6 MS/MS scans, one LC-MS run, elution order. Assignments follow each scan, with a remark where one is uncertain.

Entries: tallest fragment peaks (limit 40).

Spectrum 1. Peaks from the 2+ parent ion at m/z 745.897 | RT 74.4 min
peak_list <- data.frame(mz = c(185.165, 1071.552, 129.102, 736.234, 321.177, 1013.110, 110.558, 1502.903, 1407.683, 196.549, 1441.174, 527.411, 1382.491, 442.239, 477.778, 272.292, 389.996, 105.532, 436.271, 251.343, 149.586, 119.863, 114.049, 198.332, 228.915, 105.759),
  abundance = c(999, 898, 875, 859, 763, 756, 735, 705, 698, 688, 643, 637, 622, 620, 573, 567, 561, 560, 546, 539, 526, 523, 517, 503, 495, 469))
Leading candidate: LLRAEMEDLVSSK (toss-up)
Assignments: 321.177 is y(3), 1071.552 is b(9), 129.102 is y(1)-H2O

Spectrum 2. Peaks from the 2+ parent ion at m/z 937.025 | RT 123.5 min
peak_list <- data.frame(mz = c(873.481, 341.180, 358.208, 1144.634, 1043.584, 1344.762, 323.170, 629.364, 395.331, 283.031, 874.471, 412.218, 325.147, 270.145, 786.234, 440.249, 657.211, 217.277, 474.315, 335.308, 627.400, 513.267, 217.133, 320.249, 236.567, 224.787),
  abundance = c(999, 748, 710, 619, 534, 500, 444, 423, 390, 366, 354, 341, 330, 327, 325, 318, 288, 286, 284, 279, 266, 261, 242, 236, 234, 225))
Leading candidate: VASTVASLTGLPFVTAPNK (very likely)
PTMs: none; Monoisotopic mass: 1872.0357 Da; Bond coverage: 6 of 18; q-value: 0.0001; Taxon: Sparus aurata
Assignments: 358.208 is y(3), 629.364 is y(6), 873.481 is y(8), 1043.584 is y(10), 1144.634 is y(11), 1344.762 is y(13), 412.218 is y(4)-NH3, 513.267 is y(5)-NH3, 341.180 is b(4)-H2O, 440.249 is b(5)-H2O, 270.145 is int TAP

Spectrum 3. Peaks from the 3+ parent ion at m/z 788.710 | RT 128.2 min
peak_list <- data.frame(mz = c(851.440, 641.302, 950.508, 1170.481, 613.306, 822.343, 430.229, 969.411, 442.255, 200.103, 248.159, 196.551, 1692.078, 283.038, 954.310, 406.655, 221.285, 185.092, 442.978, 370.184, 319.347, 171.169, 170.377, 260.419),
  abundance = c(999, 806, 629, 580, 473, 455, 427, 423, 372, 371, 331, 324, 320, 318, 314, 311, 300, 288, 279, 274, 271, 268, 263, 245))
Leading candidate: AFHADVPLVLMNSFNTDEDTK (very likely)
PTMs: none; Monoisotopic mass: 2363.1104 Da; Bond coverage: 7 of 20; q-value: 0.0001; Taxon: Sparus aurata
Assignments: 248.159 is y(2), 822.343 is y(7), 969.411 is y(8), 1170.481 is y(10), 641.302 is b(6), 851.440 is b(8), 950.508 is b(9), 613.306 is a(6)

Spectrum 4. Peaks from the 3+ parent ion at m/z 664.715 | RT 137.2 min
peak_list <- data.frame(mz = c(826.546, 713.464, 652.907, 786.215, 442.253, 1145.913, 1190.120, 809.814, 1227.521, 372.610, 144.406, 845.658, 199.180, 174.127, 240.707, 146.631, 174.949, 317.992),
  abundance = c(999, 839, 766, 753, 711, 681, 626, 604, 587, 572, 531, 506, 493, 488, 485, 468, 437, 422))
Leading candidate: DPNTFLIDHLLTLKPVR (toss-up)
Assignments: 713.464 is y(6), 826.546 is y(7), 652.907 is y(11)++

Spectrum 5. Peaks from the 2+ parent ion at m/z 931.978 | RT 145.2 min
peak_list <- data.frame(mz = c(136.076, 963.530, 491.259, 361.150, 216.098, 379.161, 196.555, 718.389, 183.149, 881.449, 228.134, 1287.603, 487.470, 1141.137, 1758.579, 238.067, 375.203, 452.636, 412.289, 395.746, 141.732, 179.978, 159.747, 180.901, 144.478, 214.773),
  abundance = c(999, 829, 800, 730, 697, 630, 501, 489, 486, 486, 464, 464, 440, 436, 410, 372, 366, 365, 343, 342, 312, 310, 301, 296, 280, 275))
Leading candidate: YSQFINFPIYVWASK (toss-up)
Assignments: 491.259 is y(4), 963.530 is y(8), 379.161 is b(3), 361.150 is b(3)-H2O, 375.203 is int FIN, 136.076 is Imm-Y

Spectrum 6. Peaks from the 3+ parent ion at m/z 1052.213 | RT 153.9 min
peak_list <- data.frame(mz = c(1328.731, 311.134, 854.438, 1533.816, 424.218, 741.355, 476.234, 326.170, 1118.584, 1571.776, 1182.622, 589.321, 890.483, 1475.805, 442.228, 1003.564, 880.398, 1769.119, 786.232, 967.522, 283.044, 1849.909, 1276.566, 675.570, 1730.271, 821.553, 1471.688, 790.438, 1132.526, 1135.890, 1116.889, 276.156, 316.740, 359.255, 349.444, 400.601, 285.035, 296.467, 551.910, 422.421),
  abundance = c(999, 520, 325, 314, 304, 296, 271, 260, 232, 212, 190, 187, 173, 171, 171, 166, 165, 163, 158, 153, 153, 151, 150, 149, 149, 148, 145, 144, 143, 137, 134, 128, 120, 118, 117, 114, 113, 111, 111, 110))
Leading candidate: IIPGDTAWLLYDTYGFPLDLTSLIAEEK (very likely)
PTMs: none; Monoisotopic mass: 3153.6162 Da; Bond coverage: 10 of 27; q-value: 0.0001; Taxon: Sparus aurata
Assignments: 276.156 is y(2), 476.234 is y(4), 589.321 is y(5), 890.483 is y(8), 1003.564 is y(9), 1118.584 is y(10), 1328.731 is y(12), 1475.805 is y(13), 854.438 is b(8), 967.522 is b(9), 326.170 is int PLD

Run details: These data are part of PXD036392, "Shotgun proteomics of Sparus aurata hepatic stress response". Taxonomy: Sparus aurata. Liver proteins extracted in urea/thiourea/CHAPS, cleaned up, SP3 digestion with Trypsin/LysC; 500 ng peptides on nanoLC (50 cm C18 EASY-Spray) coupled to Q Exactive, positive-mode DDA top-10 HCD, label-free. Experimental condition: material: liver; trial: net handling; time: 45 days. Cleavage enzyme: trypsin. Acquired on Q Exactive.